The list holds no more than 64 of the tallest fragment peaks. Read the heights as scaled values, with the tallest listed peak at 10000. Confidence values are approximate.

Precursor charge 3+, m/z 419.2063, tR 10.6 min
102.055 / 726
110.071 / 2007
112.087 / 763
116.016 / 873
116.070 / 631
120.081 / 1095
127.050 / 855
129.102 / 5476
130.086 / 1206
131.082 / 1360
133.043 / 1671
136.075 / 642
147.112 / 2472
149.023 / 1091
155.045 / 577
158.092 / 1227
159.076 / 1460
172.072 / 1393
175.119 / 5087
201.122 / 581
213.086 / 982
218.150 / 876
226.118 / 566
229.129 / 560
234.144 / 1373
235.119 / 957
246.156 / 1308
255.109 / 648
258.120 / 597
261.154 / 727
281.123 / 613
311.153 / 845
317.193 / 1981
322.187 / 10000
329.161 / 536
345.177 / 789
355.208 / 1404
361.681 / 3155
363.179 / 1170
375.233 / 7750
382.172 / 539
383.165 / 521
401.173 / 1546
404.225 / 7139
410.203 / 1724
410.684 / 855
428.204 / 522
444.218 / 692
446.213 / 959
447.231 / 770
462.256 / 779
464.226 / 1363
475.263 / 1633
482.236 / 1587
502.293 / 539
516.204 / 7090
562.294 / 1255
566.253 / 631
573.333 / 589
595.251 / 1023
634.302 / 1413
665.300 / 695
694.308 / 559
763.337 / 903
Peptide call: VSHGTPDSASAAR
Reliability: 99%
Could also be: -
Mods: none; Elemental formula: C50H82N18O20; Calculated mass: 1254.5953 Da; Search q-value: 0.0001
Identified fragments:
y4: 404.225
y1: 175.119
imm. H: 110.071
y3: 317.193
y5: 475.263
b5: 482.236
b5-H2O: 464.226
y2: 246.156
y6: 562.294
y1-NH3: 158.092
b4-H2O: 363.179
b8-H2O: 763.337
imm. R-NH3: 112.087
y2-NH3: 229.129
b7: 694.308
b8-H2O^2: 382.172
internal SHGT: 383.165

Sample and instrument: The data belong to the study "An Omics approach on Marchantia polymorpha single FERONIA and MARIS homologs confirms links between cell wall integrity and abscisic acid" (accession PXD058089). In terms of species, the sample is from Marchantia polymorpha. The enzyme used for digestion was trypsin. These are HCD spectra acquired on Q Exactive Plus.